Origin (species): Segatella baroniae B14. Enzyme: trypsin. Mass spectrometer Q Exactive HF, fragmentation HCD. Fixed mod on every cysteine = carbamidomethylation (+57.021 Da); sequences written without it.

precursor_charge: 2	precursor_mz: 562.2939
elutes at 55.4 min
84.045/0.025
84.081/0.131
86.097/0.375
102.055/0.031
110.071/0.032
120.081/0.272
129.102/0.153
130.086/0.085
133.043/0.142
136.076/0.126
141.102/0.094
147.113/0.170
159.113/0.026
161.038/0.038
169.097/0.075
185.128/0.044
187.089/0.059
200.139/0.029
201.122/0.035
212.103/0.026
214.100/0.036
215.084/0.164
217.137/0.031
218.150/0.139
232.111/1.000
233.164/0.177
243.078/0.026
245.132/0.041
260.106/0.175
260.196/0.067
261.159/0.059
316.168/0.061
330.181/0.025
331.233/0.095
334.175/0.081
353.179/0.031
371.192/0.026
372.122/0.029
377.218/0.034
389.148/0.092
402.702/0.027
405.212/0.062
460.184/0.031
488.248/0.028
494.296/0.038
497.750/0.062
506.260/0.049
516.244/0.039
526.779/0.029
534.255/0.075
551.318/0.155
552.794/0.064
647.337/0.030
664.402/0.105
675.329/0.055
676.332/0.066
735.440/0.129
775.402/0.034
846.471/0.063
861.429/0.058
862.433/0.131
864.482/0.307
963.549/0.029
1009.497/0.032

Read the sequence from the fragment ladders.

The precursor at m/z 562.2939, charge 2+, has a neutral mass of 1122.573 Da.

From the C-terminus, the y series, with water plus one proton (19.018) as its origin:
y1 147.113: +128.095 = K
y2 218.150: +71.037 = A
y3 331.233: +113.083 = L/I
y4 494.296: +163.063 = Y
y5 551.318: +57.022 = G
y6 664.402: +113.084 = L/I
y7 735.440: +71.038 = A
y8 864.482: +129.042 = E
y9 963.549: +99.067 = V
Going from the last y ion to the whole peptide (MH+): 160.03 = C(+57.02)

The b series is read from the N-terminus and starts from a proton (1.007):
b2 260.106: +259.099 = a gap that may be C(+57.02) + V, or M + Q (this step gives no order)
b3 389.148: +129.042 = E
b4 460.184: +71.036 = A

The sequence assigned to this spectrum is CVEALGYIAK, and its computed mass is 1122.574 Da. These steps cannot tell L from I.

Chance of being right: 99%
Interpreted peaks: 147.113 is y1 | 218.150 is y2 | 331.233 is y3 | 494.296 is y4 | 551.318 is y5 | 664.402 is y6 | 735.440 is y7 | 864.482 is y8 | 963.549 is y9 | 260.106 is b2 | 389.148 is b3 | 460.184 is b4 | 129.102 is y1-H2O | 130.086 is y1-NH3 | 200.139 is y2-H2O | 201.122 is y2-NH3 | 846.471 is y8-H2O | 133.043 is a1 | 232.111 is a2 | 185.128 is internal AL | 334.175 is internal LGY | 371.192 is internal EALG | 405.212 is internal ALGY | 84.045 is Imm-E-H2O | 84.081 is Imm-K-NH3 | 86.097 is Imm-L/I | 102.055 is Imm-E | 136.076 is Imm-Y